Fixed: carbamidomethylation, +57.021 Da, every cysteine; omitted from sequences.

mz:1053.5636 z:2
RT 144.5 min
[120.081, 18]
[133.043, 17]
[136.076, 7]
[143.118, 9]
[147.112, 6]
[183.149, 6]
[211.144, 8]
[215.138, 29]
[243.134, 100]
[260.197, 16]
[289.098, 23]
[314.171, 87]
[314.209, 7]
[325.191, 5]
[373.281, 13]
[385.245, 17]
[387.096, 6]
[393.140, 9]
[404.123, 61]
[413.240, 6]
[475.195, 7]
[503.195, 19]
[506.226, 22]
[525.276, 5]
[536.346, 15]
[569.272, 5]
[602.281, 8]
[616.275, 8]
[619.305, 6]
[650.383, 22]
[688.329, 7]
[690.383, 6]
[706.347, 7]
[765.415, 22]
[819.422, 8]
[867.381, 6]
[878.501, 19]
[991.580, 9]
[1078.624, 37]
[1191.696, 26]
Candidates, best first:
#1 LEAVCQDVLSLLDNYLIK | very high, 99%
PTMs: only the fixed ones
Formula: C94H156N22O30S
Monoisotopic mass: 2105.1078 Da
Precursor error: +2.3 ppm
Matched intensity: 82%
Protein match: 14-3-3 protein gamma (YWHAG, P61981)
Location: 93-110
Peak assignments:
- 133.043: immonium C(cam)
- 136.076: immonium Y
- 147.112: y1
- 215.138: a2
- 243.134: b2
- 260.197: y2
- 289.098: internal CQ
- 314.171: b3
- 314.209: internal LSL
- 373.281: y3
- 385.245: a4
- 393.140: internal DNY
- 404.123: internal CQD
- 413.240: b4
- 503.195: internal VCQD
- 506.226: internal LDNY
- 536.346: y4
- 650.383: y5
- 765.415: y6
- 878.501: y7
- 991.580: y8
- 1078.624: y9
- 1191.696: y10

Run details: This one is from Homo sapiens. Experimental condition: strain: HCA2-hTert; material: primary fibroblasts; genotype: ATG5 knockout; treatment: heavy SILAC labeling (13C6 Arg, 13C6 Lys); time: 0 days of labeling; medium: SILAC MEM with 15% dialyzed FBS; setting: confluent quiescent culture. Fragmentation by HCD.